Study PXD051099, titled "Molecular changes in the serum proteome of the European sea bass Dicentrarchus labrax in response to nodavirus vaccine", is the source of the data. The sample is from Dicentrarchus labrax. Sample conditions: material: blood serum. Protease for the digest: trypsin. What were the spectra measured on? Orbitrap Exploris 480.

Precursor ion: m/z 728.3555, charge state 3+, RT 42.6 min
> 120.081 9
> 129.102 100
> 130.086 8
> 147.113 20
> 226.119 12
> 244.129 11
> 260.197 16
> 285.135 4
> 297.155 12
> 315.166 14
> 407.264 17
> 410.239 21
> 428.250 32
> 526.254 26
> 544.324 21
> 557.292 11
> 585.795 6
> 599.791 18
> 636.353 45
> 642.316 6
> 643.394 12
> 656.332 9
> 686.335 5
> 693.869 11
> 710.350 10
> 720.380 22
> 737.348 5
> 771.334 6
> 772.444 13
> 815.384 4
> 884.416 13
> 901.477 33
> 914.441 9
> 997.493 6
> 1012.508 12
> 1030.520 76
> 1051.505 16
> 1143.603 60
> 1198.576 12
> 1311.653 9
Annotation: 147.11: y1, 129.10: y1-H2O, 130.09: y1-NH3, 120.08: Imm-F
Possible identities:
1. KAEGNFEADMNNRPLTFTK: uncertain, 60%